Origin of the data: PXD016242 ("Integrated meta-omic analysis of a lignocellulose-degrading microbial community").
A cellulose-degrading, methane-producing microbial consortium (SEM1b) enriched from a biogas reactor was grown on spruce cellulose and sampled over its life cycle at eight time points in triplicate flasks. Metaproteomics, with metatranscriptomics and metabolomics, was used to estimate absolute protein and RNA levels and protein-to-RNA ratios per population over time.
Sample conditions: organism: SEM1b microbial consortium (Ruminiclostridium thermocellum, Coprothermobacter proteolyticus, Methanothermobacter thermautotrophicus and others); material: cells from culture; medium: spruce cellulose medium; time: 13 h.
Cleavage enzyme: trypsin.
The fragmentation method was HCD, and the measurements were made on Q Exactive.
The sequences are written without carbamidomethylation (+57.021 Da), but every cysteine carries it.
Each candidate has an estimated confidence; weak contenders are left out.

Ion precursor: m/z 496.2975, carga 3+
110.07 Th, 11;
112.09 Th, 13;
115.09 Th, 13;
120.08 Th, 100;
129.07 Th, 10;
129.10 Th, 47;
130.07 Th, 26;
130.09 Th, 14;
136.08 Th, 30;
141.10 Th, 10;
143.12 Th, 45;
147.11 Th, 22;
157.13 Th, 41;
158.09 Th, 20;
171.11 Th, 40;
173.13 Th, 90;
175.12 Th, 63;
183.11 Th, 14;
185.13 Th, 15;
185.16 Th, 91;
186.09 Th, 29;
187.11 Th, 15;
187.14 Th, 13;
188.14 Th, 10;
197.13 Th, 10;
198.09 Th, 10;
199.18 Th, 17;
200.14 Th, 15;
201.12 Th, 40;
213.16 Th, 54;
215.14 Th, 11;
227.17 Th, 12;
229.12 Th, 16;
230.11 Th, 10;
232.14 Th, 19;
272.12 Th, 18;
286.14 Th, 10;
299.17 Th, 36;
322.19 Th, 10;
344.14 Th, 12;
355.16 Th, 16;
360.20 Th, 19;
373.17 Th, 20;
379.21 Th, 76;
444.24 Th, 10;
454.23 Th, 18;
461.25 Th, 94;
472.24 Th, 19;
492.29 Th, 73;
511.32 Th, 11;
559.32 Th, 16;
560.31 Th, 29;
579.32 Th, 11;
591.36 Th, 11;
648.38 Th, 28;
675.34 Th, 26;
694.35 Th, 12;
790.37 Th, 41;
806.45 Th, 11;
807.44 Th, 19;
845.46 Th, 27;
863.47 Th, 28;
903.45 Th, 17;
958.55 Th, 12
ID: VLLGQIGGTGVLGFR
Confidence: 99%
Mods: none; Elemental formula: C68H115N19O18; Monoisotopic mass: 1485.8667 Da; Precursor error: +2.6 ppm; Share of listed intensity explained: 38%; From protein: DNA-directed RNA polymerase subunit alpha (COPRO5265_0985, B5Y960); Position in protein: 47-61; Stretches of unproven order: V1-L2, L3-Q5, G8-T9
Annotated peaks: 120.08 = imm. F | 185.16 = a2 | 379.21 = y3 | 492.29 = y4 | 175.12 = y1 | 213.16 = b2 | 299.17 = int LGQ | 648.38 = y6 | 863.47 = y9 | 845.46 = y9-H2O | 158.09 = y1-NH3 | 112.09 = imm. R-NH3 | 958.55 = y10-H2O | 591.36 = y5 | 806.45 = y8 | 511.32 = b5 | 322.19 = y2